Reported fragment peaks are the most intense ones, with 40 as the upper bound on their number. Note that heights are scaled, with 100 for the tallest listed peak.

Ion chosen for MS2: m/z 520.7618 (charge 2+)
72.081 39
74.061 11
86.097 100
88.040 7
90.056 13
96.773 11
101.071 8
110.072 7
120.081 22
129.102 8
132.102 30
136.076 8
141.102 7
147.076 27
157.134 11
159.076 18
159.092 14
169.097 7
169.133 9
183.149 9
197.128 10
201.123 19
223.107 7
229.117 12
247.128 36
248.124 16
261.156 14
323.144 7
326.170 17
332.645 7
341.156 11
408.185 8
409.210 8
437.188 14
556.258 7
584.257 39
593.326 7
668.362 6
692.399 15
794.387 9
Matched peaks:
132.102  y1+
247.128  y2+
323.144  b3+
437.188  b4+
584.257  b5+
341.156  b6++
794.387  b7+
229.117  y2-H2O+
332.645  b6-NH3++
556.258  a5+
326.170  PLD internal
86.097  imm L/I
88.040  imm D
110.072  imm H
120.081  imm F
Match: NAHNFPLDL - 0.99
Chemical formula: C47H69N13O14
Precursor error: +0.3 ppm
Explained intensity: 51%
Backbone bonds with an ion: 6 of 8
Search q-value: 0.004
Neutral mass: 1039.509 Da
Cleavage: one end was not made by the enzyme

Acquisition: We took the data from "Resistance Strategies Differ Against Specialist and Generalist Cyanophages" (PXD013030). Experimental condition: organism: Synechococcus; treatment: cyanophage infection. Enzyme used for proteolysis: trypsin. Spectra from Q Exactive, fragmentation method HCD.